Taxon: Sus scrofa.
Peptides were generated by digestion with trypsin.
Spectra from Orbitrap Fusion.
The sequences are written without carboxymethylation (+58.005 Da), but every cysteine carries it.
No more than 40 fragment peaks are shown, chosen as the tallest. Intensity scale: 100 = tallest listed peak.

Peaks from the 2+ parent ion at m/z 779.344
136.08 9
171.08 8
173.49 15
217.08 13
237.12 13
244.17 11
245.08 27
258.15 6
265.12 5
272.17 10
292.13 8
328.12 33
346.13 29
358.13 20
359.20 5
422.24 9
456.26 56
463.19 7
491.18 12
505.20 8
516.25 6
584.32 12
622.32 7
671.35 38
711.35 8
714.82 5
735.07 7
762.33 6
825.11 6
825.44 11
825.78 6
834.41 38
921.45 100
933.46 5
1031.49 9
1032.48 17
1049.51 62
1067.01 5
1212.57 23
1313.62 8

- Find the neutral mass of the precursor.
  Neutral mass: 1556.673 Da; formula: (m/z − 1.00728) × 2.

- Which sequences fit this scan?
  DETYQSYSQPSPR - 99%

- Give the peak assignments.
  Imm-Y: 136.08
a2: 217.08
internal TY-CO: 237.12
b2: 245.08
internal TY: 265.12
y2: 272.17
internal YQ: 292.13
b3-H2O: 328.12
b3: 346.13
y3: 359.20
y4: 456.26
b4-H2O: 491.18
y9-H2O^2: 516.25
y5: 584.32
y6: 671.35
y7: 834.41
y8: 921.45
y9-H2O: 1031.49
y9-NH3: 1032.48
y9: 1049.51
y10: 1212.57
y11: 1313.62

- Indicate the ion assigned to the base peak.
  The peak at m/z 921.45 is assigned to y8, which represents the last 8 residues (SYSQPSPR), charge 1+.

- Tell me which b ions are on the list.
  b2 and b3.

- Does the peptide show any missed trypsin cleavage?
  Missed sites: 0.